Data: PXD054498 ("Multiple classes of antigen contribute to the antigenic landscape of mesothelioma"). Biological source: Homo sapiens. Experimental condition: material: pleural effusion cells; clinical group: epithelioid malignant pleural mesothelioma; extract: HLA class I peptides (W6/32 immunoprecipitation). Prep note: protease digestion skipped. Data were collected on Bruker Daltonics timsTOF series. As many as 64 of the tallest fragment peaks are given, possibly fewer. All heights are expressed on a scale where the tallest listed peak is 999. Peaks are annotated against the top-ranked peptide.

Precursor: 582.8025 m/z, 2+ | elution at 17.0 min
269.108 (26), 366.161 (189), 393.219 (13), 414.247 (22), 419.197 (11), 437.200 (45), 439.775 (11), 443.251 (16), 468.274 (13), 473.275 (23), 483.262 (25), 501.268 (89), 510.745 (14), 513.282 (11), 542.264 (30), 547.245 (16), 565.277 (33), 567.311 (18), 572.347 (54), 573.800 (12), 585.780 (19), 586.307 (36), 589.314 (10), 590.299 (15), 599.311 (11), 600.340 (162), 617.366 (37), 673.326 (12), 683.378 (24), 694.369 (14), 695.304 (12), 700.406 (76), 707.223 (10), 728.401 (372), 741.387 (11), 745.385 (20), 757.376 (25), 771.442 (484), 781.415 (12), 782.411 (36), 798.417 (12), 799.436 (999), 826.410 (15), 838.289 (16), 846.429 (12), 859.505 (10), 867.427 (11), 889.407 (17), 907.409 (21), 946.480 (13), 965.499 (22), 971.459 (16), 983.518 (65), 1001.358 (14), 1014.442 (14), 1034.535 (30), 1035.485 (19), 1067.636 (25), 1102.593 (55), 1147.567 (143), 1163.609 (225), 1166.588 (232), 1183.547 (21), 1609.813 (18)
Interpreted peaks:
y2: 269.108
y3: 366.161
b4: 414.247
y4-H2O: 419.197
y4: 437.200
a5: 473.275
b5-H2O: 483.262
b5: 501.268
y5-H2O: 547.245
a6: 572.347
prec-H2O++: 573.800
b6: 600.340
a7: 700.406
b7: 728.401
a8: 771.442
b8-H2O: 781.415
b8-NH3: 782.411
b8: 799.436
b10-H2O: 965.499
b10: 983.518
Assignment: RSLGSVQAPSY
Conf.: 0.99
Other possibilities: nothing close
Modifications: none
Molecular formula: C50H81N15O17
Theoretical neutral mass: 1163.5935 Da
Precursor mass error: -2.6 ppm
Backbone bonds with an ion: 7 of 10
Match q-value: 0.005
Species: Homo sapiens
Observed mass: 1163.590 Da
Order not shown by the fragments: R1-G4